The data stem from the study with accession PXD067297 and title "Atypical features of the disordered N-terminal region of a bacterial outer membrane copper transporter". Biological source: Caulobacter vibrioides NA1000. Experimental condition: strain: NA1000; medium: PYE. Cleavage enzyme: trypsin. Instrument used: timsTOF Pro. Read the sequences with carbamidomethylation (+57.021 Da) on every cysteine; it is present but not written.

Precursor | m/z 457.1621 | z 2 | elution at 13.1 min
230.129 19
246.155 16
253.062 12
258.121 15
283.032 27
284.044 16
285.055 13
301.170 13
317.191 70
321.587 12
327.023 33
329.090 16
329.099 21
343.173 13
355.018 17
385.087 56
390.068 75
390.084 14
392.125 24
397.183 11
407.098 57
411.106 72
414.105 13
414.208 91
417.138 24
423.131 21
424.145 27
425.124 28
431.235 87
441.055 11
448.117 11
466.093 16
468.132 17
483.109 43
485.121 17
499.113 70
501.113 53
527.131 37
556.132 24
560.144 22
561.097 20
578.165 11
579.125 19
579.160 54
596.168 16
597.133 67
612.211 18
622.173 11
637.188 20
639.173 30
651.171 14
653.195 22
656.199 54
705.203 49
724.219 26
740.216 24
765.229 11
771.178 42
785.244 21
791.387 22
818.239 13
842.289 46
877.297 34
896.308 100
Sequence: AWGDNAAR with an iron(III) ion in place of three protons (+52.911 Da) (unlocalised), highly likely
Source protein: TonB-dependent receptor (CCNA_02910, A0A0H3CBS1) | Location: 233-240 | Neutral mass: 912.310 Da
Peak annotations: 230.129 = a2, 246.155 = y2, 258.121 = b2, 317.191 = y3, 414.208 = y4-17, 431.235 = y4, 579.125 = b5-18, 597.133 = b5, 639.173 = y6-17, 656.199 = y6, 842.289 = y7